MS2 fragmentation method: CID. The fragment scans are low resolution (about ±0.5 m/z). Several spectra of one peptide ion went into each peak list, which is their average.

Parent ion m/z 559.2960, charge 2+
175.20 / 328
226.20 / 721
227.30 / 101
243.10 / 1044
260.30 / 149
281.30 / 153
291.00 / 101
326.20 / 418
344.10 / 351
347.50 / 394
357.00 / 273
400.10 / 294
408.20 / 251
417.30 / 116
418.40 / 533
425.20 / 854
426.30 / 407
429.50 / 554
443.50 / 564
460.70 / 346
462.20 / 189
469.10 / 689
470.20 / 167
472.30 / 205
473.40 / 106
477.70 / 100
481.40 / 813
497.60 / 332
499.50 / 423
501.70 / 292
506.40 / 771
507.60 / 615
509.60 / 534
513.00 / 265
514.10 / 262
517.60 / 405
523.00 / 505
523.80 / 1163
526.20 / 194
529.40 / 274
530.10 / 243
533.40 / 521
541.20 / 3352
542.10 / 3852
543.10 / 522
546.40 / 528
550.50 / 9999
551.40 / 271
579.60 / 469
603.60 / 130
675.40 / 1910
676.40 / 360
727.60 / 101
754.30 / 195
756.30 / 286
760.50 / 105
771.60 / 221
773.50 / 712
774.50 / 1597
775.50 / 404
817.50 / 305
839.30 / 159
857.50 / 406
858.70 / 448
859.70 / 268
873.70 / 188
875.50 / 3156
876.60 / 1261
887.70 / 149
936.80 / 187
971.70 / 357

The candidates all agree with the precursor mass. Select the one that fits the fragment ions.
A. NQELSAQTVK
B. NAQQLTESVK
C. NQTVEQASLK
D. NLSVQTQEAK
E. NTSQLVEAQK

C = NQTVEQASLK. Count the b and y ions that match: 6 for A, 3 for B, 13 for C, 4 for D and 3 for E.

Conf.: 99%
Explained peaks:
260.30 y2
418.40 y4
546.40 y5
675.40 y6
774.50 y7
875.50 y8
243.10 b2
529.40 y5-NH3
857.50 y8-H2O
226.20 b2-NH3
326.20 b3-H2O
425.20 b4-H2O
550.50 prec-H2O^2+
676.40 y6 isotope
775.50 y7 isotope
876.60 y8 isotope